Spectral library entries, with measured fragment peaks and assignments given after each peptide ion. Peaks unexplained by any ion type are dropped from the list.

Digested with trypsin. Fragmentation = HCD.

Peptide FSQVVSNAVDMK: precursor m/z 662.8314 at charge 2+
- [1073.53, 8] "y10-NH3"
- [962.50, 40] "y9"
- [863.43, 74] "y8"
- [764.36, 60] "y7"
- [677.33, 16] "y6"
- [563.28, 17] "y5"
- [536.78, 11] "y10-H2O(2+)"
- [492.25, 12] "y4"
- [462.24, 14] "b4"
- [434.24, 9] "a4"
- [393.18, 39] "y3"
- [372.19, 19] "internal-VSNA"
- [363.17, 23] "b3"
- [345.16, 35] "b3-H2O"
- [315.17, 14] "internal-SQV"
- [297.16, 7] "internal-SQV-H2O"
- [278.15, 74] "y2"
- [273.12, 11] "internal-SNA"
- [261.13, 5] "y2-NH3"
- [260.14, 7] "y2-H2O"
- [235.11, 14] "b2"
- [228.14, 12] "internal-QV"
- [216.10, 31] "internal-SQ"
- [207.11, 22] "a2"
- [202.08, 10] "internal-SN"
- [198.09, 16] "internal-SQ-H2O"
- [147.11, 67] "y1"
- [130.09, 32] "y1-NH3"
- [129.10, 100] "y1-H2O"
- [120.08, 100] "F immonium"
Certainty: near certain

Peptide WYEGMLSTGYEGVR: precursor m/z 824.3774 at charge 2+
- [1461.68, 22] "y13"
- [1298.61, 87] "y12"
- [1280.60, 11] "y12-H2O"
- [1169.57, 74] "y11"
- [1112.54, 20] "y10"
- [981.50, 64] "y9"
- [868.42, 86] "y8"
- [850.40, 6] "y8-H2O"
- [816.37, 10] "prec-NH3(2+) iso1"
- [815.87, 8] "prec-NH3(2+)"
- [781.39, 34] "y7"
- [680.34, 25] "y6"
- [479.19, 7] "b3"
- [331.21, 23] "y3"
- [322.16, 100] "a2"
- [318.11, 8] "internal-EGM"
- [175.12, 58] "y1"
- [159.09, 92] "W immonium"
- [158.09, 7] "y1-NH3"
- [136.08, 54] "Y immonium"
Certainty: near certain